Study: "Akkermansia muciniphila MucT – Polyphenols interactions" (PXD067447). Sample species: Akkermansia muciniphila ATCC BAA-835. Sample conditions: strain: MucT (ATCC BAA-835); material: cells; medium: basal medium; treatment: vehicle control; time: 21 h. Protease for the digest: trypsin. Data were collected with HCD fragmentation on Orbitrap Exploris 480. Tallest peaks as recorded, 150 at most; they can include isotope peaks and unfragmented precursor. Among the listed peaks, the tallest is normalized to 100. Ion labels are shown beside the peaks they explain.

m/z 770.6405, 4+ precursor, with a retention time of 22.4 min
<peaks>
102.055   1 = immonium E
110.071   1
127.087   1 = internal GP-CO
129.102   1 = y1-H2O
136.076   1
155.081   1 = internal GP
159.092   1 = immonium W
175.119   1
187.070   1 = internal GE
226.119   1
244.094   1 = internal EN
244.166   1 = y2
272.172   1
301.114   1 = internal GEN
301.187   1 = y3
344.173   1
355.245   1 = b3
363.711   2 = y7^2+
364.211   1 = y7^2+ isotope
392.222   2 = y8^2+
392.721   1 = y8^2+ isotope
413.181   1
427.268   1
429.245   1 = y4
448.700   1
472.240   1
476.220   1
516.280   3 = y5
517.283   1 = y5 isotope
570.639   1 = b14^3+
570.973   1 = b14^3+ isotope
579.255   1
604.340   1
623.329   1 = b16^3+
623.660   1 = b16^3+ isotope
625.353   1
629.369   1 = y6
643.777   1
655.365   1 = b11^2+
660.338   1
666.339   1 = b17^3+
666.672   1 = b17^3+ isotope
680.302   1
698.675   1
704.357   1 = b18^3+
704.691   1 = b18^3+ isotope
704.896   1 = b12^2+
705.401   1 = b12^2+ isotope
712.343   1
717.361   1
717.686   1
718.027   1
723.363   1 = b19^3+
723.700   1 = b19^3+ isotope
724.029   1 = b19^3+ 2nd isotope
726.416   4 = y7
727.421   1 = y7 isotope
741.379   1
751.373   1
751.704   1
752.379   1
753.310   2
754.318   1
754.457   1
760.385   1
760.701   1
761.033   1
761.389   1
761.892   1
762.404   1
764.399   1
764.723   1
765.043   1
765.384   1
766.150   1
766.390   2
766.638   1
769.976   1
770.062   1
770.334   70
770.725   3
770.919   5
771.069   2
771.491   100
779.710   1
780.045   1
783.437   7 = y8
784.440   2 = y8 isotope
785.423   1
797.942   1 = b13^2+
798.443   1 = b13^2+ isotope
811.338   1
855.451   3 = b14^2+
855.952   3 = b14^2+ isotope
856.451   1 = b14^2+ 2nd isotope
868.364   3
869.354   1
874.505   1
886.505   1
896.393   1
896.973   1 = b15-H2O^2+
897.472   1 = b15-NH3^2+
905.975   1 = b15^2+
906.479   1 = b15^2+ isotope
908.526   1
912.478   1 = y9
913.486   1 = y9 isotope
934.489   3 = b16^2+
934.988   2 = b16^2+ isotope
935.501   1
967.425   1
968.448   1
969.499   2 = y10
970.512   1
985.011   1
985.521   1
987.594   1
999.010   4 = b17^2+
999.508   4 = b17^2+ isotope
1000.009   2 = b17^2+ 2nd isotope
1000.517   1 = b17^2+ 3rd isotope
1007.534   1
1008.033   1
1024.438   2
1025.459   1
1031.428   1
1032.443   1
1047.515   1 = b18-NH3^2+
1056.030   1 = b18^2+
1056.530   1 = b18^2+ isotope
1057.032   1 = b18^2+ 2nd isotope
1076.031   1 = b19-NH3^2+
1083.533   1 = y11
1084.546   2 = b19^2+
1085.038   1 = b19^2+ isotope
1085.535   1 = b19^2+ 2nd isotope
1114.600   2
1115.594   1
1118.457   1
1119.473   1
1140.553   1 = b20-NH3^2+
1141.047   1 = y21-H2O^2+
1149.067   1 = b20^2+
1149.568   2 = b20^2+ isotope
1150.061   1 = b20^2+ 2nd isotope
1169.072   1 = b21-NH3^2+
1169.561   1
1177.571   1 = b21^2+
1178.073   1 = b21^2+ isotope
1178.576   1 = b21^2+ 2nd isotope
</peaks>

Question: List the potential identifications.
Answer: VVRPVTEKDREVWDTGENGEGPLSQGPK
Reliability: 99%

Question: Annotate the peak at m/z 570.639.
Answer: The peak at m/z 570.639 is b14^3+: the first 14 residues (VVRPVTEKDREVWD), charge 3+.

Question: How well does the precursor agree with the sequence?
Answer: Expected m/z 770.6415; deviation -1.3 ppm.

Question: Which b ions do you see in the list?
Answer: b3, b11, b12, b13, b14, b15, b16, b17, b18, b19, b20 and b21.